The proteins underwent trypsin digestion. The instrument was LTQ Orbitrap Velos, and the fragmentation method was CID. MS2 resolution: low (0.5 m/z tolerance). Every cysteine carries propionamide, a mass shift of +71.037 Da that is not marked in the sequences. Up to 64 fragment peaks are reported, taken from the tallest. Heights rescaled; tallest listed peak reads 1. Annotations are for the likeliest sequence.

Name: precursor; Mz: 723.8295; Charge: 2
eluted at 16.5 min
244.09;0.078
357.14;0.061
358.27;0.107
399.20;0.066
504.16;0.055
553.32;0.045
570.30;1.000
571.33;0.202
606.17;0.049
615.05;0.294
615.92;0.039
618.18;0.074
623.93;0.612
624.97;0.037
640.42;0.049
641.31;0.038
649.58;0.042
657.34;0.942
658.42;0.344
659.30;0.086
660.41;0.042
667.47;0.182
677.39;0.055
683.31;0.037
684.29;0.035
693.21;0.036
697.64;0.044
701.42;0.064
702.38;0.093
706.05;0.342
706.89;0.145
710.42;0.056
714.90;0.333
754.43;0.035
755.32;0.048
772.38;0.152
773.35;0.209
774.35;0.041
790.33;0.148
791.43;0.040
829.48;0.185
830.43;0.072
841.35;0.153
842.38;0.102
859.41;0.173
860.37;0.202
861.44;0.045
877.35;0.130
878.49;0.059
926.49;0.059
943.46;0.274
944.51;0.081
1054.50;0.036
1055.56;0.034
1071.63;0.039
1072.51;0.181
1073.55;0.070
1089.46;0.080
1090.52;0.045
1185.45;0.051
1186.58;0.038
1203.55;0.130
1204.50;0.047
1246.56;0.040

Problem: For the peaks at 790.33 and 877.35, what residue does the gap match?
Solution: Peak-to-peak difference 87.02; matches serine (S), residue mass 87.03.

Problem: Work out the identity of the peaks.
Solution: 244.09 [y2+ +PK], 358.27 [y3+ +N], 570.30 [y5+ +PD], 657.34 [y6+ +S], 829.48 [y8+ +TA], 943.46 [y9+ +N], 1072.51 [y10+ +E], 1246.56 [y11+ +C], 623.93 [y11++], 667.47 [y12++ +S], 504.16 [b4+], 618.18 [b5+ +N], 790.33 [b7+ +TA], 877.35 [b8+ +S], 1089.46 [b10+ +PD], 1203.55 [b11+ +N], 553.32 [y5-NH3+], 710.42 [y7-H2O+], 926.49 [y9-NH3+], 1054.50 [y10-H2O+], 357.14 [b3-H2O+], 701.42 [b6-H2O+], 702.38 [b6-NH3+], 772.38 [b7-H2O+], 773.35 [b7-NH3+], 859.41 [b8-H2O+], 860.37 [b8-NH3+], 1185.45 [b11-H2O+], 714.90 [precursor-H2O++], 571.33 [y5+ M+1], 658.42 [y6+ M+1], 774.35 [b7-NH3+ M+1], 791.43 [b7+ M+1], 830.43 [y8+ M+1], 861.44 [b8-NH3+ M+1], 878.49 [b8+ M+1], 944.51 [y9+ M+1], 1073.55 [y10+ M+1], 1090.52 [b10+ M+1], 1204.50 [b11+ M+1]

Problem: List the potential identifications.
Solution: ISCENTASPDNPK (near certain, 99%)